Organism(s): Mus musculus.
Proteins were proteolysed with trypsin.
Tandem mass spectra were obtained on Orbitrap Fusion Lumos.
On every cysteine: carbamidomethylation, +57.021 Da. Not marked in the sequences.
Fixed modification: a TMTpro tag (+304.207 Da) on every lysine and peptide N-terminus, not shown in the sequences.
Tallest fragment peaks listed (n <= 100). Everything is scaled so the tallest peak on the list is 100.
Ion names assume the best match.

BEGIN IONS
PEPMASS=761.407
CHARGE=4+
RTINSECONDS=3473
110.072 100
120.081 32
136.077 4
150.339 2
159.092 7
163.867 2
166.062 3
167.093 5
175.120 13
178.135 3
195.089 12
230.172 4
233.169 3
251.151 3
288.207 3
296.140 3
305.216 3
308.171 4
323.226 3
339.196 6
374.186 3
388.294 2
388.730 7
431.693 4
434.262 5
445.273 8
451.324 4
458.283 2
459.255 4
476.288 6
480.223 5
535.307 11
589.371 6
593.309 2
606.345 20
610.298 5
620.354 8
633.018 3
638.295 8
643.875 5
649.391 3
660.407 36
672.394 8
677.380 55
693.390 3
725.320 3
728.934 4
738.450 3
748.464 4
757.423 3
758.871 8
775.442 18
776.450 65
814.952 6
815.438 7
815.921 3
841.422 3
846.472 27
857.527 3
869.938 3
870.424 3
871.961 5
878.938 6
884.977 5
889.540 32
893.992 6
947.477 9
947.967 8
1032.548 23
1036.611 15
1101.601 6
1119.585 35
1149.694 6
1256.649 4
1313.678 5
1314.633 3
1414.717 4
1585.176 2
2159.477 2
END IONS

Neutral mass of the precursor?
That works out to 3041.599 Da: (m/z − 1.00728) × 4.

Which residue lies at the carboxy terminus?
It is arginine (R).

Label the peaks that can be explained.
y1 +R	175.120
y2 +I	288.207
y4 +ST	476.288
y5 +L	589.371
y6 +A	660.407
y7 +D	775.442
y8 +A	846.472
y9 +W	1032.548
y10 +S	1119.585
y11 +H	1256.649
y12 +G	1313.678
y13 +T	1414.717
y17++	878.938
y18++ +H	947.477
b1 +E	434.262
b2 +T	535.307
b3 +A	606.345
b4 +A	677.380
b5 +V	776.450
b6 +I	889.540
b7 +F	1036.611
b8 +L	1149.694
b9++ +H	643.875
b10++ +G	672.394
b11++ +L	728.934
b13++ +GD	814.952
b15++ +TG	893.992
y4-H2O	458.283
y4-NH3	459.255
y7-H2O	757.423
y16-H2O++	841.422
y17-H2O++	869.938
y17-NH3++	870.424
b15-H2O++	884.977
a4	649.391
int. HG-CO	167.093
int. HG	195.089
int. LH	251.151
int. TGH	296.140
imm H	110.072
imm F	120.081
imm W	159.092
tag ion	305.216

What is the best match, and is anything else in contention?
ETAAVIFLHGLGDTGHSWADALSTIR [secure]

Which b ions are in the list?
b1, b2, b3, b4, b5, b6, b7, b8, b9, b10, b11, b13 and b15.

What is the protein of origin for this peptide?
Acyl-protein thioesterase 2 (Lypla2, Q9WTL7), residues 23 to 48.

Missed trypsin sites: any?
Missed cleavages: none.

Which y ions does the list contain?
y1, y2, y4, y5, y6, y7, y8, y9, y10, y11, y12, y13, y17 and y18.